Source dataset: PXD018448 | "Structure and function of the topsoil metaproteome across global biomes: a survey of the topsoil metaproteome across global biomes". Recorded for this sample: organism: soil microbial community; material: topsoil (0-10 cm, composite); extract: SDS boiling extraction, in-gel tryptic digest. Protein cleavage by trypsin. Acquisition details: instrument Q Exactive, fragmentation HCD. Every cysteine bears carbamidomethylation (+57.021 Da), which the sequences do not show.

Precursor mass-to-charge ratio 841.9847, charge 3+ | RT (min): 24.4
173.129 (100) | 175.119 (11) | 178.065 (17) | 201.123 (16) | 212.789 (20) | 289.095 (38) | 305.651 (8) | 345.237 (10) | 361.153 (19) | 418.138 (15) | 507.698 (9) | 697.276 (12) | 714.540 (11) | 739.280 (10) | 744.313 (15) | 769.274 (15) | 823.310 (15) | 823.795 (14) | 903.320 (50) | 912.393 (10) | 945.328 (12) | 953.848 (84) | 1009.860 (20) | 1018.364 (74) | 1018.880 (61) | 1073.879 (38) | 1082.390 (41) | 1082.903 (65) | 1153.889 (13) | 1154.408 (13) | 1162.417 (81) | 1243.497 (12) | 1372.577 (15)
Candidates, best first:
1) SLCQETCCRPSCCQTTCCR (high)
PTMs: only the fixed ones; Formula: C91H154N34O36S7; Theoretical neutral mass: 2522.9310 Da; Observed mass: 2522.932 Da; Order not fixed by the main ion series: S1-L2, C8-Q14, T15-C18
Ions assigned: 173.129: a2; 175.119: y1; 201.123: b2; 289.095: internal CQ; 361.153: b3; 418.138: internal CQE; 697.276: y5; 823.310: y12^2; 903.320: y13^2; 945.328: y14-NH3^2; 953.848: y14^2; 1009.860: y15-NH3^2; 1018.364: y15^2; 1073.879: y16-NH3^2; 1082.390: y16^2; 1153.889: y17-NH3^2; 1162.417: y17^2